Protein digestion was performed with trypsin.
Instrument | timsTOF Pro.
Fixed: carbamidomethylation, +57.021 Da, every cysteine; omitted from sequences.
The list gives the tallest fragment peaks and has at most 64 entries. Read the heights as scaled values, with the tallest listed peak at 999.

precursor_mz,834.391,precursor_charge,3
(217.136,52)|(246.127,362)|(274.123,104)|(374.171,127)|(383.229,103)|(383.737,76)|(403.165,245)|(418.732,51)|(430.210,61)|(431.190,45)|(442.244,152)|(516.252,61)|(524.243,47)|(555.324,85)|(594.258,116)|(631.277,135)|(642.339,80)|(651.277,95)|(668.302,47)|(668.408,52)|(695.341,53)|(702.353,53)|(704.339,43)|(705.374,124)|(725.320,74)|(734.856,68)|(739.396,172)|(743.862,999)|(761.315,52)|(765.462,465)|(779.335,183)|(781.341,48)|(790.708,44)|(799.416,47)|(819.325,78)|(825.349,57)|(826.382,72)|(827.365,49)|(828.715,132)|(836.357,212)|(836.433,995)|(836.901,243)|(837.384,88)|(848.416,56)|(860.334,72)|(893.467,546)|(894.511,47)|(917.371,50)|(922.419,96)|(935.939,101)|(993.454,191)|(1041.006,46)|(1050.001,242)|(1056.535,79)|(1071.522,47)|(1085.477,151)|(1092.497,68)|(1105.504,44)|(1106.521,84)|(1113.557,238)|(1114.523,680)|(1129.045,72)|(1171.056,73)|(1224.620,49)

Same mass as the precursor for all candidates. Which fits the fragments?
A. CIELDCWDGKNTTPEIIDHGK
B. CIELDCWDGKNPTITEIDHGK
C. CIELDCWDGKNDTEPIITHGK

C
How many b and y ions match? 11 for A, 11 for B and 18 for C.

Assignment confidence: 0.99
What each peak is:
y4: 442.244
y5: 555.324
y6: 668.408
y7: 765.462
y7²⁺: 383.229
y8: 894.511
y11: 1224.620
y13²⁺: 705.374
y16²⁺: 935.939
y17²⁺: 993.454
y18²⁺: 1050.001
y19²⁺: 1114.523
y20²⁺: 1171.056
b2: 274.123
b3: 403.165
b4: 516.252
b5: 631.277
b15²⁺: 917.371
y18-H2O²⁺: 1041.006
y19-H2O²⁺: 1105.504
b14-NH3²⁺: 860.334
a2: 246.127
prec-NH3³⁺: 828.715